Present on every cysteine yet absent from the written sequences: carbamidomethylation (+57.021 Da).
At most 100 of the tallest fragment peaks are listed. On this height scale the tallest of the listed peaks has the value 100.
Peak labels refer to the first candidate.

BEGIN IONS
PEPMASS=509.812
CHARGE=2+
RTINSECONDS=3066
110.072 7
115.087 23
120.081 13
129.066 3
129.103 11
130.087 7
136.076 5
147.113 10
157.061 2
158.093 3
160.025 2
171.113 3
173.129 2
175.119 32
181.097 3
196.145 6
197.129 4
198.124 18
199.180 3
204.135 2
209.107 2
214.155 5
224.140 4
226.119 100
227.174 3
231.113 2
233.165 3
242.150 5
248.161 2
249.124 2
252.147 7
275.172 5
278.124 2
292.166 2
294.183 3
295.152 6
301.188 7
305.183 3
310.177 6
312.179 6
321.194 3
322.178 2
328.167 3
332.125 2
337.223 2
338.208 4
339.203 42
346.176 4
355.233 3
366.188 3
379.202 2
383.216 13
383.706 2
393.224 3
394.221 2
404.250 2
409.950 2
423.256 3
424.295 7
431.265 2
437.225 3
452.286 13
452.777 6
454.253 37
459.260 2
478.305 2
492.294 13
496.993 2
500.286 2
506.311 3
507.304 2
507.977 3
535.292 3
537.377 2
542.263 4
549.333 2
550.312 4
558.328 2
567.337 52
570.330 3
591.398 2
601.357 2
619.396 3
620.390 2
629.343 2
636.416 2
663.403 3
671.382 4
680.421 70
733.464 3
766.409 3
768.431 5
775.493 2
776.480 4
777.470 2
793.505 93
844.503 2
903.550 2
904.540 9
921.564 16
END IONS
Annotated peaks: 175.12 is y1 +R, 312.18 is y2 +H, 383.22 is y3 +A, 454.25 is y4 +A, 567.34 is y5 +L, 680.42 is y6 +L, 793.51 is y7 +L, 921.56 is y8 +Q, 226.12 is b2 +PQ, 339.20 is b3 +L, 452.29 is b4 +L, 844.50 is b8, 158.09 is y1-NH3, 295.15 is y2-NH3, 366.19 is y3-NH3, 437.23 is y4-NH3, 550.31 is y5-NH3, 776.48 is y7-NH3, 904.54 is y8-NH3, 452.78 is y8-NH3++, 321.19 is b3-H2O, 322.18 is b3-NH3, 198.12 is a2, 424.30 is a4, 199.18 is int. LL-CO, 214.16 is int. QL-CO, 227.17 is int. LL, 242.15 is int. QL, 355.23 is int. QLL, 393.22 is int. LAAH, 110.07 is immonium H
What it could be:
* PQLLLAAHR (99%)
Formula: C46H79N15O11
Theoretical neutral mass: 1017.6083 Da
Bonds covered: 8 of 8
From protein: Metal transporter CNNM4 (CNNM4, Q6P4Q7)
Protein positions: 548-556
Organism: Homo sapiens
Measured neutral mass: 1017.609 Da
Residues whose order the peaks leave open: none

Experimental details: The sample was sourced from Homo sapiens. Fragmentation mode: HCD.